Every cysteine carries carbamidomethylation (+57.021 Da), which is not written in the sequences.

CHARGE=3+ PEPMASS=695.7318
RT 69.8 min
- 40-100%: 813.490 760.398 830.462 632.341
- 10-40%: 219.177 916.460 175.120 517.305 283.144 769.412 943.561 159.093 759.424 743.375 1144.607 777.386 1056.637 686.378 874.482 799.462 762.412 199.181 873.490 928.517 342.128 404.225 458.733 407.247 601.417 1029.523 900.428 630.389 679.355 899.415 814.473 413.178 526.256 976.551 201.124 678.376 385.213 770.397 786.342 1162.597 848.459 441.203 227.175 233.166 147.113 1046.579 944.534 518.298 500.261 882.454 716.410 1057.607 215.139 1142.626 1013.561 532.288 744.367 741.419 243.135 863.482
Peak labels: 147.113 = y1, 517.305 = y4, 630.389 = y5, 759.424 = y6, 830.462 = y7, 943.561 = y8, 1056.637 = y9, 916.460 = b7, 458.733 = b7 2+, 1029.523 = b8, 1142.626 = b9, 741.419 = y6-H2O, 500.261 = b4-H2O, 899.415 = b7-NH3, 233.166 = a2
Candidates, best first:
- FLEQQNK(+27.99)ILLAELEQLK | 65%
- (+27.99)-FLEQQNKILLAELEQLK | 25%
These differ only in where the modification sits.
From protein: Vimentin (VIM, P08670)
Protein positions: 123-139
Observed mass: 2084.174 Da

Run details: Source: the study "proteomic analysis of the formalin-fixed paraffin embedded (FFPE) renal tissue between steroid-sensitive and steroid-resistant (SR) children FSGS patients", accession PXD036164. Species: Homo sapiens. Experimental condition: material: kidney biopsy, formalin-fixed paraffin-embedded; clinical group: focal segmental glomerulosclerosis (children). The protease used was trypsin. Mass spectrometer: Q Exactive HF. Fragmentation method: HCD.